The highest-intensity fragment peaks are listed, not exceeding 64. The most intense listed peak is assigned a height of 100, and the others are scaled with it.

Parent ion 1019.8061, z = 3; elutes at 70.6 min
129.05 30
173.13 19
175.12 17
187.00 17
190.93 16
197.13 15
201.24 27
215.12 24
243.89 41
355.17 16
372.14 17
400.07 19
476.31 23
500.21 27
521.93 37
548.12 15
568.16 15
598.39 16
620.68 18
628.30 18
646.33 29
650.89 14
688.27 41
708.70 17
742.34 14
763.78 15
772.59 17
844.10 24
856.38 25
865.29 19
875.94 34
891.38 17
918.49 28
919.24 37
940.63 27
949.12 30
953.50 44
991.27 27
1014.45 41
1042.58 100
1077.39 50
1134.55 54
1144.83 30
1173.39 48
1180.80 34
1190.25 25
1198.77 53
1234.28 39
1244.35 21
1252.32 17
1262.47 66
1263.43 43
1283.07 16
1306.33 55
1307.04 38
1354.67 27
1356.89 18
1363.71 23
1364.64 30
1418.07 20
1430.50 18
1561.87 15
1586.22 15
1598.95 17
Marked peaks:
  175.12 y(1) +R
  476.31 y(4) +TTV
  688.27 y(6) +PD
  1042.58 y(9) +PEK
  521.93 y(9)++
  1173.39 y(10) +M
  918.49 y(15)++
  1077.39 y(18)++ +GFL
  1198.77 y(20)++ +EN
  1262.47 y(22)++ +GA
  1306.33 y(23)++ +S
  1363.71 y(24)++ +D
  953.50 y(25)+++ +M
  201.24 b(2) +LS
  1354.67 y(24)-H2O++
  173.13 a(2)
  1234.28 y(21)++ or b(22)++
Peptide call: LSMDSGAENGFLHFYQSMPEKPDTTVR, confident, 99%
Elemental formula: C133H201N35O44S2 | Calculated monoisotopic mass: 3056.4008 Da | Precursor mass error: -1.4 ppm | Backbone bonds with an ion: 12 of 26 | Measured neutral mass: 3056.396 Da

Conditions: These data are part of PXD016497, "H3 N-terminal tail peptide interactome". Origin (species): Xenopus laevis. The digesting enzyme was trypsin. Fragmentation by HCD; spectra measured on Orbitrap Fusion. MS2 resolution: low (0.5 m/z tolerance).